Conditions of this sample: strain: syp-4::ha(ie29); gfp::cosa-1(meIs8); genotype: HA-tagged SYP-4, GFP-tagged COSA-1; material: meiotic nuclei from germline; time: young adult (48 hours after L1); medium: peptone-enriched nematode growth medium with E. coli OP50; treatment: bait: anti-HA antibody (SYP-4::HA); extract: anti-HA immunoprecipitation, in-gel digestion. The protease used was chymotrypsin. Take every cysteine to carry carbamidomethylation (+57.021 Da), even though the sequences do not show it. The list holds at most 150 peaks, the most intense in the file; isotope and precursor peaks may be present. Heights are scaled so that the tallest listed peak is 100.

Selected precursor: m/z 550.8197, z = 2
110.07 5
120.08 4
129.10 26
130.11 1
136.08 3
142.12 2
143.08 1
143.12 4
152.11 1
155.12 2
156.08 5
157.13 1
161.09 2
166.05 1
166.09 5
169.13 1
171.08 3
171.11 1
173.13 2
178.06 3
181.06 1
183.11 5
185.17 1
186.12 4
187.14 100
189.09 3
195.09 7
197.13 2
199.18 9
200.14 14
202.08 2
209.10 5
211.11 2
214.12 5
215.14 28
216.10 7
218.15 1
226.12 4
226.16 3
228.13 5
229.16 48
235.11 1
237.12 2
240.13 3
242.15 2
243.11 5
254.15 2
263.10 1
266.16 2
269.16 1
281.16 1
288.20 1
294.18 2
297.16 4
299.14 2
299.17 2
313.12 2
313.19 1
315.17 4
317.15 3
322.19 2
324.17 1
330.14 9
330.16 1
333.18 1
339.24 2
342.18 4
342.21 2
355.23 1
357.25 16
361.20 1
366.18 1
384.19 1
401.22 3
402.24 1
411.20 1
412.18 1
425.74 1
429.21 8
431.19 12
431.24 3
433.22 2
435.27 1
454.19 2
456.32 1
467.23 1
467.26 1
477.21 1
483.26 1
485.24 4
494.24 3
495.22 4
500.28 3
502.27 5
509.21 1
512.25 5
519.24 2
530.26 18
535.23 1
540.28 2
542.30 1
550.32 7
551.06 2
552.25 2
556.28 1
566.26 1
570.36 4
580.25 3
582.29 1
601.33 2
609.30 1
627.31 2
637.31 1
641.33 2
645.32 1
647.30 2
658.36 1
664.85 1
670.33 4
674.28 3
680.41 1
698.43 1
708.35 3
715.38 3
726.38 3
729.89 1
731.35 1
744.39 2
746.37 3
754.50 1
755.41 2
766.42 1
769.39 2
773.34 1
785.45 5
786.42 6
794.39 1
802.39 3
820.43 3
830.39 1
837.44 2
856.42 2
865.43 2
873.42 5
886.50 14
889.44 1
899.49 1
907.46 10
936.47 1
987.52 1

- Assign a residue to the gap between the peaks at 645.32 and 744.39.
  Observed 99.07, residue mass 99.07, matched to valine (V).

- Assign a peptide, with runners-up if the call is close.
  TLTSQNVKPL (prob. 0.99)

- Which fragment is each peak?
  y2 at 229.16, y3 at 357.25, y4 at 456.32, y5 at 570.36, y6 at 698.43, y7 at 785.45, y8 at 886.50, b2 at 215.14, b6 at 645.32, b7 at 744.39, y3-H2O at 339.24, b2-H2O at 197.13, b6-H2O at 627.31, b7-H2O at 726.38, a2 at 187.14, p-NH3++ at 542.30, int TSQ-H2O at 299.14, int TSQ at 317.15, int SQN at 330.14, int QNV at 342.18, int NVK at 342.21, int SQNV at 429.21, int TSQN at 431.19

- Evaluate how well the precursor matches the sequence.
  The error is +1.0 ppm, given a calculated m/z of 550.8191.

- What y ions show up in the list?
  y2, y3, y4, y5, y6, y7 and y8.

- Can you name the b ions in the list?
  b2, b6 and b7.

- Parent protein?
  Small ribosomal subunit protein uS10 (rps-20, Q8WQA8), residues 22 to 31.